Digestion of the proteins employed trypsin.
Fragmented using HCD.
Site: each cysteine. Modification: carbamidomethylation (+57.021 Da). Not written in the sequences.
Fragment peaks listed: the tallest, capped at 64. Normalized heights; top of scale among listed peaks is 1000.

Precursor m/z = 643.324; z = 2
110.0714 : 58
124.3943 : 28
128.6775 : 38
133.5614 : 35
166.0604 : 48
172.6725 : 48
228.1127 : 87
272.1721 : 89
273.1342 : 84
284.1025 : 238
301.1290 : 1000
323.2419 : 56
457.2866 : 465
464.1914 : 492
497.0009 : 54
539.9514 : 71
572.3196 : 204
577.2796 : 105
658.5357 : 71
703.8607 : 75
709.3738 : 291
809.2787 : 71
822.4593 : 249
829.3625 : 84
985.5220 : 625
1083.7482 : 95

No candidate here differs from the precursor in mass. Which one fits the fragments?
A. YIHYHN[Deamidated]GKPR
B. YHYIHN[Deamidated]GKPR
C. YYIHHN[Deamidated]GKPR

Pick B, YHYIHN[Deamidated]GKPR. b and y ion matches: 6 for A, 10 for B and 6 for C.

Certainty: 0.99
Peak labels: [(110.0714, "immonium H"), (272.1721, "y(2)"), (273.1342, "a(2)"), (301.1290, "b(2)"), (457.2866, "y(4)"), (464.1914, "b(3)"), (572.3196, "y(5)"), (577.2796, "b(4)"), (709.3738, "y(6)"), (822.4593, "y(7)"), (829.3625, "b(6)"), (985.5220, "y(8)")]